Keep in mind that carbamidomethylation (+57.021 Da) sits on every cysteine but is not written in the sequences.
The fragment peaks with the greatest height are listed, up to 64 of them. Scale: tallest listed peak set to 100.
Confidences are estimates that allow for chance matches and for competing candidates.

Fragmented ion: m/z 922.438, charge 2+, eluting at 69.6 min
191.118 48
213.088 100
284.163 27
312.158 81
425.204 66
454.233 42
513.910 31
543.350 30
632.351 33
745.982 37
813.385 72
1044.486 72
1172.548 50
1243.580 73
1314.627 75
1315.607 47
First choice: AFPDVAAQGMNFAVYDK
P(correct): 0.90
Monoisotopic mass: 1842.8611 Da | Bond coverage: 6 of 16 | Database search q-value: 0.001 | Protein match: tripeptidyl-peptidase II (AO090011000235, Q2U0Z5) | Protein positions: 475-491 | Observed mass: 1842.861 Da | Order taken from the database: A1-F2, P3-V5, G9-V14, Y15-K17
Assignments:
425.204	y3 +YDK
1044.486	y9
1172.548	y10 +Q
1243.580	y11 +A
1314.627	y12 +A
813.385	y15++ +PDV
191.118	a2
213.088	int. PD
312.158	int. PDV
454.233	int. PDVAA

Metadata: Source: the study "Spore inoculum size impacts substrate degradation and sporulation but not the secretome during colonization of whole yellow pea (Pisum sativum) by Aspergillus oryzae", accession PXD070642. The study's record names Lathyrus oleraceus and Aspergillus oryzae RIB40. Conditions of this sample: material: aqueous extract of colonized pea; time: 7 days; medium: whole yellow pea (solid-state fermentation). For digestion, trypsin was used. Instrument: Orbitrap Exploris 480.